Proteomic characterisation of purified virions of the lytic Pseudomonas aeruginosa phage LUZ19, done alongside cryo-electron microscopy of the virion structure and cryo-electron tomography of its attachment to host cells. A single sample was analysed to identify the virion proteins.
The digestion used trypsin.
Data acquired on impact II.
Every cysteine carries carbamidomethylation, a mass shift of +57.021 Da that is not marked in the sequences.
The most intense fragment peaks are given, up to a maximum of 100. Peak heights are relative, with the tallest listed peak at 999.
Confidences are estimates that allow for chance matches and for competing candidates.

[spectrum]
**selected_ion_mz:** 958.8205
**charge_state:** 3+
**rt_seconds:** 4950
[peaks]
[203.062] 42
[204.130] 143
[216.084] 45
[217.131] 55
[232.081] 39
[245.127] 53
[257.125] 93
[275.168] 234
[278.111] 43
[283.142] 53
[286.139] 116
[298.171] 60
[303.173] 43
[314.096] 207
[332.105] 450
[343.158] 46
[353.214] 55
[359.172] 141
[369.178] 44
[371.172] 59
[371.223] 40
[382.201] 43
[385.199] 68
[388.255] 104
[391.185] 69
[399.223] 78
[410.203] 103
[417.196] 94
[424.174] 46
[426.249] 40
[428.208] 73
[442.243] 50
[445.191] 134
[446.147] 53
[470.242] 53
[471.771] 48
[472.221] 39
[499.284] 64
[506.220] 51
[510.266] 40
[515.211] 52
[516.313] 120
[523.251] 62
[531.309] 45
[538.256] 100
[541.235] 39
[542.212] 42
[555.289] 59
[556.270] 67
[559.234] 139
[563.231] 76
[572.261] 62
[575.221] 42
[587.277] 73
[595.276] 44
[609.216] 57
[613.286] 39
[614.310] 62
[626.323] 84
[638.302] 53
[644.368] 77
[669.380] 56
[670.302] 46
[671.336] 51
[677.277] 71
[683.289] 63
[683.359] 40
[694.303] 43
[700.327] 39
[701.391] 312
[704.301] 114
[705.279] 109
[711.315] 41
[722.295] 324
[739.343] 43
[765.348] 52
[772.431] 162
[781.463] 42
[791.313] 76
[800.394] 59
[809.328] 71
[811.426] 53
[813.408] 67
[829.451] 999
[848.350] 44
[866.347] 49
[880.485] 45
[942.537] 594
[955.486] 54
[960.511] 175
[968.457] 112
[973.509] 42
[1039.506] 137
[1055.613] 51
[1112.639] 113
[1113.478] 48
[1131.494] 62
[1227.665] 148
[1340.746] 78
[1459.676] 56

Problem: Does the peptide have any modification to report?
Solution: No, nothing to report.

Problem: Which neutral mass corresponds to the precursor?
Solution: From (m/z − 1.00728) × 3 we get 2873.440 Da.

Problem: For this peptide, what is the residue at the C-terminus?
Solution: The residue is lysine (K).

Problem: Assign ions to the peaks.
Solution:
y2 204.130
int. QQ 257.125
y3 275.168
int. NY 278.111
int. LDG 286.139
b3-H2O 314.096
b3 332.105
y4-NH3 371.223
y4 388.255
int. ILDG 399.223
a4 417.196
b4 445.191
y10^2+ 471.771
y5-NH3 499.284
y5 516.313
b5-NH3 542.212
int. PSVGSQ 556.270
b5 559.234
y6 644.368
a6 694.303
y7 701.391
b6 722.295
y8 772.431
b7-H2O 791.313
b7 809.328
y9 829.451
b8 866.347
y10 942.537
y11 1055.613
y12 1112.639
b11-H2O 1131.494
y13 1227.665
y14 1340.746

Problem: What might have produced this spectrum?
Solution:
1. DSEINYSGPSVGSQILDGILGAGQQIAGK: confident

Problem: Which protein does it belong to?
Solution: Internal virion protein (gp36, A9J7C3), residues 32 to 60.

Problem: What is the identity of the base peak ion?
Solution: m/z 829.451 is labelled y9, which refers to the last 9 residues (GAGQQIAGK), charge 1+.

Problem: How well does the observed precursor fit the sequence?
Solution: The calculated value is m/z 958.8208, and the resulting error is -0.4 ppm.

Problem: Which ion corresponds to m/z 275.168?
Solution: At m/z 275.168: y3, corresponding to the last 3 residues (AGK), charge 1+.